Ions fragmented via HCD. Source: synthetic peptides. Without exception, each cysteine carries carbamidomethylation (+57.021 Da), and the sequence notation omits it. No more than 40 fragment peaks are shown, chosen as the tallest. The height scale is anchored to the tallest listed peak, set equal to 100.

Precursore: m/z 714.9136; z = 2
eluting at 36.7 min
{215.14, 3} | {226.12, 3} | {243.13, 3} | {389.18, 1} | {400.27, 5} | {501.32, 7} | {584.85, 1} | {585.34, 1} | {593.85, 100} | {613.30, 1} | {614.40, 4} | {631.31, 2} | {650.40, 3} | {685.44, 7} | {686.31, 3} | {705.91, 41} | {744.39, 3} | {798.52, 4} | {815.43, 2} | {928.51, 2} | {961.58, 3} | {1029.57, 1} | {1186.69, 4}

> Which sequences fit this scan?
ELPQYLALTPRK (near certain)

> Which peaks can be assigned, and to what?
593.85 [y10++], 705.91 [precursor-H2O++], 685.44 [y6], 501.32 [y4], 400.27 [y3], 798.52 [y7], 1186.69 [y10], 614.40 [y5], 215.14 [a2], 650.40 [y11++], 961.58 [y8], 243.13 [b2], 226.12 [int. PQ], 744.39 [b6], 928.51 [b8], 631.31 [b5], 815.43 [b7], 585.34 [y10-NH3++], 613.30 [b5-H2O], 389.18 [int. PQY], 584.85 [y10-H2O++], 1029.57 [b9]

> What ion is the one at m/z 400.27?
Peak m/z 400.27 -> y3: the last 3 residues (PRK), charge 1+.

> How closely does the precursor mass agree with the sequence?
We calculate m/z 714.9141, so the error is -0.7 ppm.

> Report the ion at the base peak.
Peak at m/z 593.85, assigned y10++: the last 10 residues (PQYLALTPRK), charge 2+.

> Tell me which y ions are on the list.
y3, y4, y5, y6, y7, y8, y10 and y11.